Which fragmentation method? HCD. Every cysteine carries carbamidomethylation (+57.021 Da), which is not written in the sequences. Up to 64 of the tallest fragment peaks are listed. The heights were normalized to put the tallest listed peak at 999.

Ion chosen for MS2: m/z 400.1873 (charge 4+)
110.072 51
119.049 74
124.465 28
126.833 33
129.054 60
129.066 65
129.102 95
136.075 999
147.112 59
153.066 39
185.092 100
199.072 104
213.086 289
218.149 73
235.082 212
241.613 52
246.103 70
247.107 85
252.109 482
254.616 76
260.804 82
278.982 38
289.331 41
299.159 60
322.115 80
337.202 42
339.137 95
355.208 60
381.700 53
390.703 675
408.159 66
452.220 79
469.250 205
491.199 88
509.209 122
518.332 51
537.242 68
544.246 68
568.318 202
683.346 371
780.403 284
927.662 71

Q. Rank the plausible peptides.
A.
  NHSSTQYPDVNHAK (almost certain)

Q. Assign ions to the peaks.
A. imm(H) at 110.072, y(1)-H2O+ at 129.102, imm(Y) at 136.075, y(1)+ at 147.112, PD-CO internal at 185.092, PD internal at 213.086, y(2)+ at 218.149, b(2)-NH3+ at 235.082, b(2)+ at 252.109, y(7)+++ at 260.804, b(3)-NH3+ at 322.115, b(3)+ at 339.137, y(3)+ at 355.208, y(7)-H2O++ at 381.700, y(7)++ at 390.703, b(4)-H2O+ at 408.159, y(4)-NH3+ at 452.220, y(4)+ at 469.250, b(5)-H2O+ at 509.209, y(5)+ at 568.318, y(6)+ at 683.346, y(7)+ at 780.403

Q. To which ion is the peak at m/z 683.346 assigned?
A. m/z 683.346 is y(6)+: the last 6 residues (DVNHAK), charge 1+.

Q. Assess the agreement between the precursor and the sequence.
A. Computed m/z 400.1893, giving -5.0 ppm error.

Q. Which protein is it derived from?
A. Malate dehydrogenase, cytoplasmic (MDH1, P40925), residues 186 to 199.